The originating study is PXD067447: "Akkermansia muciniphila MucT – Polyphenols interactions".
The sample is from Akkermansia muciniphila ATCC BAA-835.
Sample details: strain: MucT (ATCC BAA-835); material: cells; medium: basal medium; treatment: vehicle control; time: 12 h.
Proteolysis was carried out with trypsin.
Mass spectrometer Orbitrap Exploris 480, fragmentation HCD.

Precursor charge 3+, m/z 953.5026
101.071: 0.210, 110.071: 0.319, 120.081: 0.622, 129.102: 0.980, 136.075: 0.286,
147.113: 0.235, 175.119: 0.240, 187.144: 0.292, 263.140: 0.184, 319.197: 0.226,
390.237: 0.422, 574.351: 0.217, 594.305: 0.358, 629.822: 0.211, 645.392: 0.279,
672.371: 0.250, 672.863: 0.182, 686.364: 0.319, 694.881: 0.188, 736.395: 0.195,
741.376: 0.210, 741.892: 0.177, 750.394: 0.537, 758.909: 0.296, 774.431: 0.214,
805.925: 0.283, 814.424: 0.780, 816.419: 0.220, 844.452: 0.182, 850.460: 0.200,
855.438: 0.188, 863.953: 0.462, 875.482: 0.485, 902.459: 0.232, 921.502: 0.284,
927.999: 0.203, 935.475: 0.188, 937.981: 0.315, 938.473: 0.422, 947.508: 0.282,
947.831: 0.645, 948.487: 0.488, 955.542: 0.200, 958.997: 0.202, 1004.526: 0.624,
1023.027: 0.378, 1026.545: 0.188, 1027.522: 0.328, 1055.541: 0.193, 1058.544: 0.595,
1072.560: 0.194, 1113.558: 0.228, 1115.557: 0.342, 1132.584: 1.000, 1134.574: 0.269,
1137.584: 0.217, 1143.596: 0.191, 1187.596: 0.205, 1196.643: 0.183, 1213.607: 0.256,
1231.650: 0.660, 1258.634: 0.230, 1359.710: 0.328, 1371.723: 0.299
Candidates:
#1 TGSVSRKQLDDALQQVQETEAAIATAK (firm)
Formula: C119H204N36O45
Calculated monoisotopic mass: 2857.4781 Da
Precursor error: +2.7 ppm
Cleavages seen: 16 of 26
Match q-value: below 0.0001
Protein match: Efflux transporter, RND family, MFP subunit (Amuc_2041, B2UP80)
Precursor neutral mass: 2857.486 Da
Marked peaks:
* 101.071 = Q immonium
* 129.102 = y1-H2O
* 147.113 = y1
* 319.197 = y3
* 390.237 = y4
* 574.351 = y6
* 594.305 = b11 2+
* 629.822 = b12 2+
* 645.392 = y7
* 686.364 = b13 2+
* 750.394 = b14 2+
* 774.431 = y8
* 814.424 = b15 2+
* 844.452 = b8
* 855.438 = b16-NH3 2+
* 863.953 = b16 2+
* 875.482 = y9
* 947.831 = prec-NH3 3+
* 1004.526 = y10
* 1055.541 = b10-NH3
* 1072.560 = b10
* 1115.557 = y11-NH3
* 1132.584 = y11
* 1187.596 = b11
* 1231.650 = y12
* 1258.634 = b12
* 1359.710 = y13
* 1371.723 = b13